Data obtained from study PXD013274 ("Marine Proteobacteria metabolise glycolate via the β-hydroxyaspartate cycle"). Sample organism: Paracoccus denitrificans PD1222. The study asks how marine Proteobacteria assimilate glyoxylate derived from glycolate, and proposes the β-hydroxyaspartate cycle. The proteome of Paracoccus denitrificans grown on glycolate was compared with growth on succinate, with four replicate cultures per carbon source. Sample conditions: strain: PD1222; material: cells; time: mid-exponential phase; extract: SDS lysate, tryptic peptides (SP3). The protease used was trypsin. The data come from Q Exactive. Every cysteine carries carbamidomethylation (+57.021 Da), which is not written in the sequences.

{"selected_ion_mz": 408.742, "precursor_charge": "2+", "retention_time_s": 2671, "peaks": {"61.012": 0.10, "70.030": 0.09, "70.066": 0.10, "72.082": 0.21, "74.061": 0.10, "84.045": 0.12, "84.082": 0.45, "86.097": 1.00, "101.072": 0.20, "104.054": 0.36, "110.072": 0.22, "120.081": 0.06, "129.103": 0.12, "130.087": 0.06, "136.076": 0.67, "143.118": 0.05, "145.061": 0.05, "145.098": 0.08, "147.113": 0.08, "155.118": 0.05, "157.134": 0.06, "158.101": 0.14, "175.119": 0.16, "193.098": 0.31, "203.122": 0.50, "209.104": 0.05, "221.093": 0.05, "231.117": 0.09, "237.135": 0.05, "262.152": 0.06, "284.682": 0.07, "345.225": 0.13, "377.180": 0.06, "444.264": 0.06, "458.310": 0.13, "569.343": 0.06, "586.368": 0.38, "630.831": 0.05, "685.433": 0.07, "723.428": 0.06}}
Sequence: MVQIGIR (confidence 99%)
Modified residues: none; Theoretical neutral mass: 815.4687 Da; Protein match: Agmatinase (Pden_5116, A1BCD2); Species: Paracoccus denitrificans; Measured neutral mass: 815.469 Da; Stretches of unproven order: G5-I6
Fragment matches: y(1) at 175.119; y(3) at 345.225; y(4) at 458.310; y(5) at 586.368; y(6) at 685.433; b(2) at 231.117; y(5)-NH3 at 569.343; a(2) at 203.122; imm(V) at 72.082; imm(Q-NH3) at 84.045; imm(L/I) at 86.097; imm(Q) at 101.072; imm(M) at 104.054